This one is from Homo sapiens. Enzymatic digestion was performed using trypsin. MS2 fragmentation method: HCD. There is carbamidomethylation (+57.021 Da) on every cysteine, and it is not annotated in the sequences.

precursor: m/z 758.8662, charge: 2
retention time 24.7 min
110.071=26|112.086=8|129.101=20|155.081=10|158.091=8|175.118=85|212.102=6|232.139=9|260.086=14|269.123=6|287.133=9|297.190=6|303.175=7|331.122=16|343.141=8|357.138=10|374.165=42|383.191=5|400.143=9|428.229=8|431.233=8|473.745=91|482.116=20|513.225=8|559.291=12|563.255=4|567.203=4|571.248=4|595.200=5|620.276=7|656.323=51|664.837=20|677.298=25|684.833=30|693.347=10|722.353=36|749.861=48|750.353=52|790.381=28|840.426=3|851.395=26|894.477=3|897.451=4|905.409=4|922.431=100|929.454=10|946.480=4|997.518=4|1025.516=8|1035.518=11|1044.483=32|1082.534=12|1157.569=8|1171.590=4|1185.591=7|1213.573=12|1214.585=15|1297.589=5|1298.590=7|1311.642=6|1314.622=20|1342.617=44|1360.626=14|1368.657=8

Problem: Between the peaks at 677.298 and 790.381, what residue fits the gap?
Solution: The distance between the peaks is 113.083, which fits the residue mass of leucine or isoleucine (L/I), 113.084.

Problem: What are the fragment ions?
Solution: 175.12 [y1 +R], 563.26 [y5], 620.28 [y6 +G], 677.30 [y7 +G], 790.38 [y8 +L], 946.48 [y9 +R], 473.75 [y9 2+], 664.84 [y13 2+], 693.35 [y14 2+ +G], 343.14 [b4], 571.25 [b6 +ID], 840.43 [b8 +RL], 897.45 [b9 +G], 1025.52 [b11 +GA], 1082.53 [b12 +G], 1213.57 [b13 +M], 1342.62 [b14 +E], 158.09 [y1-NH3], 287.13 [y2-NH3], 929.45 [y9-NH3], 1044.48 [y10-NH3], 1157.57 [y11-NH3], 1214.59 [y12-NH3], 1311.64 [y13-NH3], 656.32 [y13-NH3 2+], 1368.66 [y14-NH3], 684.83 [y14-NH3 2+], 997.52 [a11], 1314.62 [a14], 749.86 [parent-H2O 2+], 750.35 [parent-NH3 2+], 155.08 [int. GP], 212.10 [int. GPG], 383.19 [int. PGID], 112.09 [imm(R-NH3)]

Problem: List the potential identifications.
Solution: MGPGIDRLGGAGMER
Confidence: 99%

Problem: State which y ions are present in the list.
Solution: y1, y5, y6, y7, y8, y9, y13 and y14.

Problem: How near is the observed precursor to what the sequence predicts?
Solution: Since the calculated m/z is 758.8716, the error works out to -7.1 ppm.

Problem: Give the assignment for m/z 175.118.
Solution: At m/z 175.118: y1, corresponding to the last residue (R), charge 1+.